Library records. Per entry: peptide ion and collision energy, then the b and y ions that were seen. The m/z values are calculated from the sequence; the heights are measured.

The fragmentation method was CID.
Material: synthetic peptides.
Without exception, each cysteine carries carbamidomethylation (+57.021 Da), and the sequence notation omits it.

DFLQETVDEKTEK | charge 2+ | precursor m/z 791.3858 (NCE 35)
263.103: 24.1 (b2);
276.155: 3.0 (y2);
375.187: 0.5 (y6++);
376.187: 14.9 (b3);
377.203: 22.5 (y3);
424.722: 0.9 (y7++);
475.245: 4.0 (y8++);
504.245: 4.5 (b4);
505.298: 19.9 (y4);
603.796: 27.9 (y10++);
633.288: 22.6 (b5);
634.341: 67.4 (y5);
660.338: 67.8 (y11++);
718.333: 2.5 (b12++);
733.872: 85.6 (y12++);
734.336: 85.6 (b6);
749.368: 52.6 (y6);
833.404: 9.8 (b7);
848.436: 41.3 (y7);
948.431: 11.5 (b8);
949.484: 100.0 (y8);
1077.474: 9.5 (b9);
1078.526: 99.2 (y9);
1205.568: 2.7 (b10);
1206.585: 42.7 (y10);
1306.616: 5.9 (b11);
1319.669: 7.0 (y11);
1435.659: 15.7 (b12)

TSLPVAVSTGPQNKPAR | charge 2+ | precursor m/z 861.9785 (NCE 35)
246.156: 0.1 (y2);
302.171: 0.3 (b3);
343.209: 8.6 (y3);
399.224: 0.9 (b4);
434.243: 0.6 (y8++);
471.304: 4.0 (y4);
498.292: 1.4 (b5);
528.283: 1.7 (y10++);
569.329: 2.8 (b6);
577.817: 2.1 (y11++);
585.347: 5.3 (y5);
613.336: 8.3 (y12++);
668.398: 2.3 (b7);
711.397: 100.0 (y14++);
713.405: 3.8 (y6);
739.404: 0.8 (b15++);
755.430: 1.6 (b8);
767.939: 16.0 (y15++);
810.458: 14.3 (y7);
811.455: 7.7 (y16++);
856.477: 0.2 (b9);
867.480: 8.9 (y8);
913.499: 1.2 (b10);
968.527: 13.4 (y9);
1010.552: 0.1 (b11);
1055.559: 50.9 (y10);
1138.610: 2.1 (b12);
1154.628: 18.7 (y11);
1225.665: 11.8 (y12);
1252.653: 0.8 (b13);
1324.733: 2.2 (y13);
1380.748: 3.4 (b14);
1421.786: 7.7 (y14);
1477.801: 0.2 (b15);
1534.870: 0.1 (y15);
1548.838: 2.9 (b16)

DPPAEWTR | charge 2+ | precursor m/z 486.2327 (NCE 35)
175.119: 12.6 (y1);
213.087: 19.8 (b2);
276.167: 4.4 (y2);
296.148: 0.3 (y4++);
310.140: 8.8 (b3);
380.193: 83.6 (y6++);
381.177: 8.4 (b4);
428.719: 23.4 (y7++);
462.246: 11.5 (y3);
510.219: 6.4 (b5);
591.289: 11.2 (y4);
662.326: 14.4 (y5);
696.299: 3.4 (b6);
759.378: 100.0 (y6);
797.346: 2.8 (b7);
856.431: 0.5 (y7)

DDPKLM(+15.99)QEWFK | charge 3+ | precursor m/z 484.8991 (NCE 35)
147.113: 0.2 (y1);
231.061: 18.7 (b2);
285.150: 0.1 (b5++);
294.181: 0.5 (y2);
305.155: 0.1 (y4++);
328.114: 0.4 (b3);
358.668: 1.2 (b6++);
369.184: 0.8 (y5++);
422.697: 0.5 (b7++);
442.702: 0.7 (y6++);
456.209: 1.9 (b4);
480.261: 0.9 (y3);
487.218: 0.1 (b8++);
499.244: 0.4 (y7++);
563.292: 2.4 (y8++);
569.293: 0.3 (b5);
580.258: 0.9 (b9++);
609.303: 1.4 (y4);
611.818: 100.0 (y9++);
653.792: 0.6 (b10++);
669.332: 0.8 (y10++);
716.328: 0.2 (b6);
737.362: 2.6 (y5);
844.387: 0.1 (b7);
884.397: 0.1 (y6);
973.430: 0.1 (b8);
997.481: 0.1 (y7)

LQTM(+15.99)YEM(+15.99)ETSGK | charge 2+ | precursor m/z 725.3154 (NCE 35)
204.134: 0.7 (y2);
242.150: 19.0 (b2);
291.166: 9.1 (y3);
343.198: 6.7 (b3);
392.214: 10.0 (y4);
490.233: 5.0 (b4);
521.257: 8.1 (y5);
554.220: 1.1 (y9++);
604.744: 45.8 (y10++);
653.296: 7.7 (b5);
668.292: 20.7 (y6);
668.773: 20.7 (y11++);
782.339: 3.9 (b6);
797.335: 22.3 (y7);
929.374: 3.3 (b7);
960.398: 37.2 (y8);
1058.417: 4.5 (b8);
1107.433: 23.0 (y9);
1159.465: 6.4 (b9);
1208.481: 100.0 (y10);
1246.497: 4.3 (b10);
1303.518: 2.0 (b11);
1336.540: 0.4 (y11)

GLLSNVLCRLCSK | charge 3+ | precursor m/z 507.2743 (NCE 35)
147.113: 0.1 (y1);
171.113: 5.5 (b2);
234.145: 0.2 (y2);
254.133: 0.1 (y4++);
284.197: 4.2 (b3);
332.184: 1.0 (y5++);
371.229: 1.3 (b4);
394.175: 1.0 (y3);
412.199: 2.0 (y6++);
468.741: 5.5 (y7++);
485.272: 0.9 (b5);
507.282: 0.1 (b9++);
518.276: 1.5 (y8++);
563.824: 0.4 (b10++);
575.297: 6.8 (y9++);
584.340: 0.9 (b6);
618.813: 46.3 (y10++);
643.839: 0.2 (b11++);
675.355: 100.0 (y11++);
687.355: 0.5 (b12++);
697.424: 0.8 (b7);
731.897: 0.7 (y12++);
823.391: 0.1 (y6);
857.455: 0.2 (b8);
936.475: 0.1 (y7)

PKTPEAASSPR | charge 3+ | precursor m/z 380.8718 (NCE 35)
164.105: 0.3 (b3++);
175.119: 9.4 (y1);
180.106: 2.4 (y3++);
223.622: 4.9 (y4++);
226.155: 11.7 (b2);
259.140: 8.9 (y5++);
272.172: 15.3 (y2);
277.153: 13.6 (b5++);
294.659: 8.6 (y6++);
312.671: 39.0 (b6++);
327.203: 2.9 (b3);
348.190: 56.7 (b7++);
359.180: 44.5 (y7++);
359.204: 44.5 (y3);
391.706: 8.6 (b8++);
407.706: 5.4 (y8++);
424.255: 4.4 (b4);
435.222: 13.7 (b9++);
446.236: 100.0 (y4);
458.230: 23.4 (y9++);
517.273: 32.3 (y5);
522.278: 7.5 (y10++);
553.298: 10.7 (b5);
588.310: 15.0 (y6);
624.335: 13.3 (b6);
695.372: 2.5 (b7);
717.353: 0.2 (y7);
782.404: 0.7 (b8);
814.405: 0.2 (y8);
869.436: 0.1 (b9)

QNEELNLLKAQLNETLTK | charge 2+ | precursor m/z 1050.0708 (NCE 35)
361.245: 5.1 (y3);
372.151: 2.7 (b3);
462.292: 16.3 (y4);
501.194: 1.5 (b4);
509.282: 0.1 (y9++);
573.330: 2.4 (y10++);
577.314: 0.4 (b10++);
591.335: 8.2 (y5);
614.278: 2.5 (b5);
641.344: 0.7 (b11++);
686.414: 1.8 (y12++);
705.378: 21.1 (y6);
728.321: 1.8 (b6);
743.435: 6.3 (y13++);
754.907: 1.1 (b13++);
799.977: 19.2 (y14++);
818.462: 26.0 (y7);
819.428: 8.0 (b14++);
841.405: 3.4 (b7);
864.499: 19.1 (y15++);
869.952: 1.4 (b15++);
926.494: 2.1 (b16++);
929.020: 11.1 (y16++);
946.520: 33.9 (y8);
954.489: 8.2 (b8);
977.018: 22.5 (b17++);
986.042: 3.6 (y17++);
1017.557: 100.0 (y9);
1082.584: 1.8 (b9);
1145.652: 72.9 (y10);
1153.621: 7.5 (b10);
1258.737: 49.9 (y11);
1281.680: 5.7 (b11);
1371.821: 19.5 (y12);
1394.764: 5.7 (b12);
1485.864: 20.3 (y13);
1508.807: 2.1 (b13);
1598.948: 9.6 (y14);
1637.849: 5.4 (b14);
1727.990: 3.4 (y15);
1738.897: 1.8 (b15);
1851.981: 2.2 (b16);
1857.033: 1.3 (y16);
1953.029: 0.5 (b17);
1971.076: 0.3 (y17)

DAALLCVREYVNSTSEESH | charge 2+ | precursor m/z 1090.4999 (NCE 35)
371.193: 2.9 (b4);
372.151: 3.6 (y3);
484.277: 1.9 (b5);
495.212: 0.4 (y9++);
501.194: 5.8 (y4);
588.226: 21.8 (y5);
596.295: 2.6 (b10++);
641.265: 2.9 (y11++);
644.307: 3.7 (b6);
645.829: 5.1 (b11++);
689.274: 20.0 (y6);
702.851: 0.6 (b12++);
719.316: 2.0 (y12++);
743.376: 9.7 (b7);
746.367: 3.4 (b13++);
776.306: 27.5 (y7);
840.406: 4.9 (b15++);
848.865: 12.7 (y14++);
890.349: 55.4 (y8);
899.477: 20.1 (b8);
905.407: 12.2 (y15++);
961.949: 17.1 (y16++);
969.449: 10.3 (b17++);
989.417: 35.8 (y9);
997.468: 82.5 (y17++);
1012.965: 18.7 (b18++);
1028.519: 61.7 (b9);
1032.986: 100.0 (y18++);
1152.480: 12.8 (y10);
1191.583: 36.4 (b10);
1281.523: 5.9 (y11);
1290.651: 83.3 (b11);
1404.694: 45.3 (b12);
1437.624: 18.4 (y12);
1491.726: 21.3 (b13);
1536.693: 13.2 (y13);
1592.774: 25.0 (b14);
1679.806: 11.6 (b15);
1696.723: 17.3 (y14);
1808.848: 23.4 (b16);
1809.807: 16.5 (y15);
1922.891: 0.4 (y16);
1937.891: 40.3 (b17);
1993.928: 0.4 (y17)

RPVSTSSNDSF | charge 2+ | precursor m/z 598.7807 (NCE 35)
166.086: 0.1 (y1);
253.118: 10.8 (y2);
254.161: 4.5 (b2);
271.158: 0.1 (b5++);
314.674: 0.1 (b6++);
353.230: 10.8 (b3);
358.190: 0.1 (b7++);
368.145: 1.4 (y3);
415.212: 1.2 (b8++);
440.262: 4.6 (b4);
472.725: 19.9 (b9++);
482.188: 2.1 (y4);
516.241: 100.0 (b10++);
541.309: 8.8 (b5);
569.220: 3.9 (y5);
628.341: 8.5 (b6);
656.252: 3.5 (y6);
715.373: 6.3 (b7);
757.300: 2.7 (y7);
829.416: 10.3 (b8);
844.332: 6.2 (y8);
943.400: 2.1 (y9);
944.443: 24.9 (b9);
1031.475: 20.3 (b10);
1040.453: 0.1 (y10)

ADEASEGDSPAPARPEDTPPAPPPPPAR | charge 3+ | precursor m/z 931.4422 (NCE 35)
269.161: 0.9 (y5++);
316.114: 2.2 (b3);
317.687: 2.2 (y6++);
343.209: 0.6 (y3);
366.214: 18.5 (y7++);
387.151: 1.5 (b4);
401.732: 0.4 (y8++);
440.262: 4.5 (y4);
450.259: 0.6 (y9++);
474.183: 1.4 (b5);
498.785: 100.0 (y10++);
537.314: 11.4 (y5);
549.309: 4.3 (y11++);
603.226: 4.6 (b6);
606.822: 0.3 (y12++);
634.367: 14.1 (y6);
660.247: 1.7 (b7);
671.344: 0.3 (y13++);
677.797: 2.8 (b14++);
719.870: 12.2 (y14++);
726.323: 0.3 (b15++);
731.420: 72.4 (y7);
775.274: 9.0 (b8);
790.845: 2.2 (b16++);
797.920: 22.2 (y15++);
802.457: 8.3 (y8);
833.439: 1.5 (y16++);
848.358: 3.2 (b17++);
862.306: 17.2 (b9);
881.965: 87.3 (y17++);
898.882: 22.5 (b18++);
899.510: 42.9 (y9);
947.409: 10.3 (b19++);
959.359: 1.0 (b10);
966.010: 75.5 (y19++);
995.935: 4.1 (b20++);
996.562: 30.6 (y10);
1009.526: 44.5 (y20++);
1030.396: 21.2 (b11);
1031.453: 72.8 (b21++);
1067.040: 14.2 (y21++);
1079.980: 8.9 (b22++);
1095.551: 25.5 (y22++);
1097.610: 8.9 (y11);
1127.449: 0.8 (b12);
1128.506: 6.3 (b23++);
1160.072: 17.7 (y23++);
1177.033: 4.4 (b24++);
1198.486: 6.9 (b13);
1203.588: 23.3 (y24++);
1212.637: 1.6 (y12);
1225.559: 1.0 (b25++);
1239.106: 7.0 (y25++);
1303.628: 0.7 (y26++);
1309.604: 2.3 (b27++);
1341.680: 0.3 (y13);
1354.587: 8.2 (b14);
1438.733: 2.7 (y14);
1451.640: 0.2 (b15);
1580.682: 1.1 (b16);
1594.834: 0.1 (y15);
1695.709: 3.4 (b17);
1796.757: 29.2 (b18);
1893.810: 0.1 (b19);
1990.862: 0.2 (b20)

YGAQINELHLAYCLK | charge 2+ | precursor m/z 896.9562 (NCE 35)
260.197: 1.1 (y2);
292.129: 5.8 (b3);
420.188: 33.9 (b4);
420.228: 33.9 (y3);
452.739: 1.0 (y7++);
509.281: 0.9 (y8++);
533.272: 15.6 (b5);
570.296: 1.6 (b10++);
573.802: 1.0 (y9++);
583.291: 54.6 (y4);
647.315: 6.3 (b6);
654.328: 71.5 (y5);
687.346: 12.3 (b12++);
687.366: 12.3 (y11++);
751.395: 13.4 (y12++);
767.361: 72.3 (b13++);
767.412: 72.3 (y6);
776.357: 19.5 (b7);
786.914: 22.3 (y13++);
815.424: 29.7 (y14++);
823.903: 19.7 (b14++);
889.441: 16.9 (b8);
904.471: 47.5 (y7);
1017.555: 46.5 (y8);
1026.500: 42.5 (b9);
1139.584: 49.9 (b10);
1146.598: 30.0 (y9);
1210.621: 43.2 (b11);
1260.641: 100.0 (y10);
1373.685: 68.4 (b12);
1373.725: 68.4 (y11);
1501.783: 3.9 (y12);
1533.715: 9.3 (b13);
1629.842: 0.7 (y14);
1646.800: 8.7 (b14)

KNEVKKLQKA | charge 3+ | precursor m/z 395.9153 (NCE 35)
218.150: 7.1 (y2);
230.150: 0.3 (y4++);
236.132: 0.9 (b4++);
243.145: 0.3 (b2);
294.197: 40.1 (y5++);
300.179: 9.6 (b5++);
346.208: 4.2 (y3);
358.245: 2.0 (y6++);
364.227: 17.3 (b6++);
372.188: 35.8 (b3);
407.779: 76.8 (y7++);
420.769: 6.6 (b7++);
459.293: 28.7 (y4);
471.256: 7.2 (b4);
472.300: 8.3 (y8++);
484.798: 24.7 (b8++);
529.322: 100.0 (y9++);
548.846: 43.6 (b9++);
587.388: 24.5 (y5);
599.351: 13.0 (b5);
715.482: 2.4 (y6);
814.551: 1.5 (y7);
840.530: 1.5 (b7);
968.589: 1.0 (b8)

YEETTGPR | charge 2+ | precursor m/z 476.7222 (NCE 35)
175.119: 1.7 (y1);
266.148: 5.2 (y5++);
272.172: 3.0 (y2);
293.113: 42.6 (b2);
329.193: 16.6 (y3);
395.190: 1.1 (y7++);
422.156: 11.6 (b3);
430.241: 15.3 (y4);
523.203: 4.9 (b4);
531.289: 23.1 (y5);
624.251: 3.2 (b5);
660.331: 100.0 (y6);
681.273: 1.0 (b6);
778.325: 0.7 (b7);
789.374: 8.5 (y7)